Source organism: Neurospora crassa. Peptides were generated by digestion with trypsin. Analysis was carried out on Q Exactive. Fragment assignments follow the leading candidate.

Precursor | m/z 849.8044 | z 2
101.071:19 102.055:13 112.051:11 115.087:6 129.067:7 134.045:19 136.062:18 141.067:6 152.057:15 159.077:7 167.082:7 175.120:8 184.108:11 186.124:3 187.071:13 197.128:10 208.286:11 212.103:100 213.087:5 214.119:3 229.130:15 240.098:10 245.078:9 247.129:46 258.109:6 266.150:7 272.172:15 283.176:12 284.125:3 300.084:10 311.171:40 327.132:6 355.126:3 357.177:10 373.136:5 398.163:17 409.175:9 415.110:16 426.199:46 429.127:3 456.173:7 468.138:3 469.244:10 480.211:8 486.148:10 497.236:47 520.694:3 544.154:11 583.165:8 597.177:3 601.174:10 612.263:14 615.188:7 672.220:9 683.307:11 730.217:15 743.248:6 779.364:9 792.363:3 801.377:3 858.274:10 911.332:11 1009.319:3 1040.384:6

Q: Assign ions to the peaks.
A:
134.045,y1 +D
247.129,y2 +L
187.071,b2 +AD
284.125,b3 +P
398.163,b4 +N
497.236,b5 +V
612.263,b6 +D
683.307,b7 +A
357.177,y3-H2O
480.211,b5-NH3
159.077,a2
469.244,a5
311.171,int. PNV
327.132,int. DPN
355.126,int. DEQ-H2O
373.136,int. DEQ
426.199,int. DPNV
101.071,imm. Q
102.055,imm. E

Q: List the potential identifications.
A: ADPNVDADS[Phospho]DDEQLD
Chance of being right: 0.99

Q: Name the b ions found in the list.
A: b2, b3, b4, b5, b6 and b7.

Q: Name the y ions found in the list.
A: y1 and y2.

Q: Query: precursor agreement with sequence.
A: Compared with the calculated m/z (849.8044), the error amounts to +0.1 ppm.